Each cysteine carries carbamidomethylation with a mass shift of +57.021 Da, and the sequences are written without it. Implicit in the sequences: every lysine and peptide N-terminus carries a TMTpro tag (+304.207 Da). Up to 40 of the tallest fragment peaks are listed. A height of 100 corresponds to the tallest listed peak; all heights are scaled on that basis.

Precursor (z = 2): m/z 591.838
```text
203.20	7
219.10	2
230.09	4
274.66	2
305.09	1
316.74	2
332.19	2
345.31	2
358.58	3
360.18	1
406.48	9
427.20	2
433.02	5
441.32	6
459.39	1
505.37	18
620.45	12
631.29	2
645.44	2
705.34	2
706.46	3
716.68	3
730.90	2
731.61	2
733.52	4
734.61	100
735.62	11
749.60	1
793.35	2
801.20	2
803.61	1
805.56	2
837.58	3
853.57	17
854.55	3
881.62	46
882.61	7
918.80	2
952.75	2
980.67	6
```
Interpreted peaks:
* 203.20 = y2
* 406.48 = b1
* 505.37 = b2
* 620.45 = b3
* 734.61 = b4
* 881.62 = b5
* 980.67 = b6
* 716.68 = b4-H2O
* 706.46 = a4
* 853.57 = a5
* 735.62 = b4 M+1
* 882.61 = b5 M+1
Possible sequences:
1) TVDNFVAL | near certain
Elemental formula: C48[13C]7H88N10[15N]2O16
Monoisotopic mass: 1181.6617 Da
Explained intensity: 79%
Bonds covered: 6 of 7
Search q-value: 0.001
From protein: Peptidyl-prolyl cis-trans isomerase B (PPIB, P23284)
Location: 72-79
Termini: one end was not made by the enzyme

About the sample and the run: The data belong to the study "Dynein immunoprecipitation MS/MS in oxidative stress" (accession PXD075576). Taxon: Homo sapiens. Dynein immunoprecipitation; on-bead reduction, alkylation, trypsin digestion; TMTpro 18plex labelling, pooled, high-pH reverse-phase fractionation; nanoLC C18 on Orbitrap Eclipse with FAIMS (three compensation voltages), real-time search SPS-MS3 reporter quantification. The peptides result from digestion with trypsin. Peptides were fragmented with HCD and the spectra were recorded on Orbitrap Eclipse. Low-resolution MS/MS; allow 0.5 m/z on fragment masses.